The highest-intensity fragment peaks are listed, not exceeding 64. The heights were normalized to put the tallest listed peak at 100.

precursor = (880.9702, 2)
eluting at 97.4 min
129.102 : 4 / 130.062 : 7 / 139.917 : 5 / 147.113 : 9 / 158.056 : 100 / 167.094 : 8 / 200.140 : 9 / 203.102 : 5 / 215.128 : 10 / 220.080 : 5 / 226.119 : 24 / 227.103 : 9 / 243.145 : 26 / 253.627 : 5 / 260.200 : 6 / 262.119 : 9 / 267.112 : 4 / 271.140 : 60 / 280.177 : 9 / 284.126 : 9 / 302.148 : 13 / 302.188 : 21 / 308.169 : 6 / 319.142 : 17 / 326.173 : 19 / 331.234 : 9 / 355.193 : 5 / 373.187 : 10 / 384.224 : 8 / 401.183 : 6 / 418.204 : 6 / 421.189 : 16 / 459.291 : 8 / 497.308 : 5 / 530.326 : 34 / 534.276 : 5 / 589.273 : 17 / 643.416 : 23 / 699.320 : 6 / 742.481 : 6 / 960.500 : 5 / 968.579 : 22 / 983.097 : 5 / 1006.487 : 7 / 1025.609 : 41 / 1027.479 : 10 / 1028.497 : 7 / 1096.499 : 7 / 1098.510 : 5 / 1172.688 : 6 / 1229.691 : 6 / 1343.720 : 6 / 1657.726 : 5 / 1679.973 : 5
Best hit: (carb)-NIFNGFGPEVIAQALK - very likely
PTMs: carbamylation on the N-terminus; Theoretical neutral mass: 1759.9257 Da; Precursor mass error: +0.1 ppm; Intensity explained: 69%; Cleavages seen: 14 of 15; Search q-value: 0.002; Residues whose order the peaks leave open: P8-E9
Fragment annotation: y1-H2O at 129.102; a1 at 130.062; y1 at 147.113; b1 at 158.056; int PE at 227.103; a2 at 243.145; y2 at 260.200; int FN at 262.119; b2 at 271.140; int GPE at 284.126; int FGP at 302.148; int FNG at 319.142; int PEV at 326.173; y3 at 331.234; int IAQA at 384.224; b3-NH3 at 401.183; b3 at 418.204; y4 at 459.291; y5 at 530.326; b5 at 589.273; y6 at 643.416; y7 at 742.481; y9 at 968.579; y10 at 1025.609; y12 at 1229.691; y13 at 1343.720

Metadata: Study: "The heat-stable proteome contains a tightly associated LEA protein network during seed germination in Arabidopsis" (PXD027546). The sample comes from Arabidopsis thaliana. Recorded for this sample: strain: Col-0; genotype: wild type; extract: heat-stable protein fraction. The proteins had been digested by trypsin. MS instrument: Q Exactive HF | fragmentation: HCD.